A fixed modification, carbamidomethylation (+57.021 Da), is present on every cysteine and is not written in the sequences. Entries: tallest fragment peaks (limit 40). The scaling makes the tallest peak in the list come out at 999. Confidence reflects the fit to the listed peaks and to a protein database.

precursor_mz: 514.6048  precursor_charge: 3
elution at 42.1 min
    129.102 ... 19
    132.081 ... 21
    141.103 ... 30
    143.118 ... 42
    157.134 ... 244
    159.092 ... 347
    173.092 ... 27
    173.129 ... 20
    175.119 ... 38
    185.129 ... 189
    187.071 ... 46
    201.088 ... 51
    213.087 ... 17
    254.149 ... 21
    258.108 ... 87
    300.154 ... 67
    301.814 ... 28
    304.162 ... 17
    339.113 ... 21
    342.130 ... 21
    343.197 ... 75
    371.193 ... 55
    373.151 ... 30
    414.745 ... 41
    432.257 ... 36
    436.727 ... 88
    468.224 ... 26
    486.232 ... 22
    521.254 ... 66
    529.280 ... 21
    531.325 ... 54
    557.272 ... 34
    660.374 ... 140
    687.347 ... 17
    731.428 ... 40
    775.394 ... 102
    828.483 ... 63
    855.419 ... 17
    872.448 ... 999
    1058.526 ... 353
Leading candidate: IAEGIWPDEVKER
Certainty: 0.99
Modified residues: none
Calculated monoisotopic mass: 1540.7886 Da
Precursor error: +2.6 ppm
Explained intensity: 87%
Bond coverage: 10 of 12
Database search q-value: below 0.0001
Species: Sordaria macrospora
Observed mass: 1540.793 Da
Identified fragments:
    129.102 ... 19 ?
    132.081 ... 21 ?
    141.103 ... 30 ?
    143.118 ... 42 ?
    157.134 ... 244 a2
    159.092 ... 347 immonium W
    173.092 ... 27 int(AE-CO)
    173.129 ... 20 ?
    175.119 ... 38 y1
    185.129 ... 189 b2
    187.071 ... 46 int(EG)
    201.088 ... 51 int(AE)
    213.087 ... 17 int(PD)
    254.149 ... 21 ?
    258.108 ... 87 int(AEG)
    300.154 ... 67 int(EGI)
    301.814 ... 28 ?
    304.162 ... 17 y2
    339.113 ... 21 ?
    342.130 ... 21 int(PDE)
    343.197 ... 75 a4
    371.193 ... 55 b4
    373.151 ... 30 ?
    414.745 ... 41 ?
    432.257 ... 36 y3
    436.727 ... 88 y7^2
    468.224 ... 26 ?
    486.232 ... 22 int(EGIW)
    521.254 ... 66 y8-NH3^2
    529.280 ... 21 ?
    531.325 ... 54 y4
    557.272 ... 34 ?
    660.374 ... 140 y5
    687.347 ... 17 ?
    731.428 ... 40 ?
    775.394 ... 102 y6
    828.483 ... 63 ?
    855.419 ... 17 y7-NH3
    872.448 ... 999 y7
    1058.526 ... 353 y8

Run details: The specimen is from Sordaria macrospora. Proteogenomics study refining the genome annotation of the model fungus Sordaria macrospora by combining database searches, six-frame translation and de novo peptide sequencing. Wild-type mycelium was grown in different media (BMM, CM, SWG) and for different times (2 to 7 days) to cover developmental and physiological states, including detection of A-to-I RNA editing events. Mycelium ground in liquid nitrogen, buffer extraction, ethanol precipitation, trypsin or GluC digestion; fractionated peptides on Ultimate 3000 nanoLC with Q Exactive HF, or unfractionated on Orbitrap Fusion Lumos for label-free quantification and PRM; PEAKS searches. Sample conditions: strain: R19027 (wild type); genotype: wild type; genome: PRJNA391581; material: mycelium; time: 7 days; medium: BMM liquid medium; method: trypsin digestion, pH 8. enzyme=trypsin.